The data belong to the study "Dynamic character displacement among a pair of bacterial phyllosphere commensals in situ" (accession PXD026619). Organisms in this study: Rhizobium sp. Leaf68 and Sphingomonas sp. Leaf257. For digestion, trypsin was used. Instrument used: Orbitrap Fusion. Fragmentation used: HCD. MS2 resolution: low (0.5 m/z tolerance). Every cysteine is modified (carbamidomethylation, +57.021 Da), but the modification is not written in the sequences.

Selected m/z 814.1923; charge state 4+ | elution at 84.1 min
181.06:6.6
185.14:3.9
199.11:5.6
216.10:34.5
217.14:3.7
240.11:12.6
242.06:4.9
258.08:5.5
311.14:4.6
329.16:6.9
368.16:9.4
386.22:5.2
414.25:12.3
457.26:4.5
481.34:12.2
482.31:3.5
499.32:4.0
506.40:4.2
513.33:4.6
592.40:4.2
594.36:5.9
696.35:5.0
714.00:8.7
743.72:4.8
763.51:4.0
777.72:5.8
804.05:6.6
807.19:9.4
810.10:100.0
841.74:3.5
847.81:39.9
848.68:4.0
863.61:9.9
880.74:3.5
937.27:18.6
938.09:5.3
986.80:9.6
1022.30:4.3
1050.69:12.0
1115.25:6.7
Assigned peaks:
| m/z | ion |
|---|---|
| 847.81 | y(24)+++ |
| 216.10 | b(2) |
| 937.27 | y(17)++ |
| 414.25 | y(4) |
| 1050.69 | y(20)++ |
| 863.61 | y(16)++ |
| 986.80 | y(18)++ |
| 807.19 | y(15)++ |
| 368.16 | b(4)-H2O |
| 714.00 | y(13)++ |
| 329.16 | b(3) |
| 1115.25 | y(21)++ |
| 199.11 | b(2)-NH3 |
| 386.22 | b(4) |
| 696.35 | b(8)-H2O |
| 311.14 | b(3)-H2O |
| 513.33 | y(5) |
| 457.26 | b(5) |
| 1022.30 | y(19)++ |
| 592.40 | y(11)++ |
| 506.40 | y(9)++ |
| 763.51 | y(14)++ |
What it could be:
* SQLGAGTVLPTEGAVFISVKDGDKEQIVPAAR (0.99)
PTMs: none
Chemical formula: C143H237N39O47
Error: +1.4 ppm
Explained intensity: 53%
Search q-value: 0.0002
From protein: Carbamoyl phosphate synthase large chain (carB, A0A7Y7QRS0)
Position in protein: 965-996
Observed mass: 3252.740 Da
Residues whose order the peaks leave open: S1-Q2, G6-V8, L9-T11, K20-D21, G22-D23, K24-I27, P29-R32